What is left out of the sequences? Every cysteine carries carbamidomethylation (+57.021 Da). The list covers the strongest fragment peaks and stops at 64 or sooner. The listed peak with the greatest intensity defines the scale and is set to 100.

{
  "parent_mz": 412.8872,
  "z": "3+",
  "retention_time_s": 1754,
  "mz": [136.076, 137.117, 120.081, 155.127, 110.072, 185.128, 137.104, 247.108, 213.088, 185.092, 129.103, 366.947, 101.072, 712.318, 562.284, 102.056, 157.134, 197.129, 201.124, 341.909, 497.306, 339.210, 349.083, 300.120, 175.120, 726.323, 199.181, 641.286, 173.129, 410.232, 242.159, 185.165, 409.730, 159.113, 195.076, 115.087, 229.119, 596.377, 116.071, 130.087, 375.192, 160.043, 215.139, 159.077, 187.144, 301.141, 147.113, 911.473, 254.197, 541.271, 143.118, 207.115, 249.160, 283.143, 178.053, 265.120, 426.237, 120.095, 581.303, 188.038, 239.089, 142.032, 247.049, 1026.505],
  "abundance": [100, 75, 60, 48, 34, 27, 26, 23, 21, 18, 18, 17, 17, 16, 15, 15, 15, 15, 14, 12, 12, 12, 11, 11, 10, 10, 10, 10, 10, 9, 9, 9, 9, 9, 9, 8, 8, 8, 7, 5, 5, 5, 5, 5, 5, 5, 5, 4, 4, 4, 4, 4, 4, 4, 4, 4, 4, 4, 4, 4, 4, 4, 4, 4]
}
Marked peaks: 155.127 y1, 242.159 y2, 339.210 y3, 426.237 y4, 541.271 y5, 911.473 y8, 1026.505 y9, 562.284 y10^2, 375.192 y10^3, 137.117 y1-H2O, 120.081 Imm-F
Top hit: LPDSFK[Label:13C(6)15N(2)]DSPSK[Label:13C(6)15N(2)] (prob. 95%)
Precursor error: +2.3 ppm
Matched intensity: 28%
Bond coverage: 8 of 10
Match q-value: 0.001
Source protein: Stomatin (STOM, P27105)
Residues: 15-25
Precursor neutral mass: 1235.640 Da
Order taken from the database: S4-K6

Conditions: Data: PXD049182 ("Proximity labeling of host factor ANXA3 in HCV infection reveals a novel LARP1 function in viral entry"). Conditions of this sample: organism: Homo sapiens; hepatitis C virus; strain: Huh7.5; material: cell lysate streptavidin pull-down; extract: biotinylated proteins, streptavidin enrichment, in-gel trypsin digest. The digestion used trypsin. How were the spectra acquired? On Q Exactive, using HCD.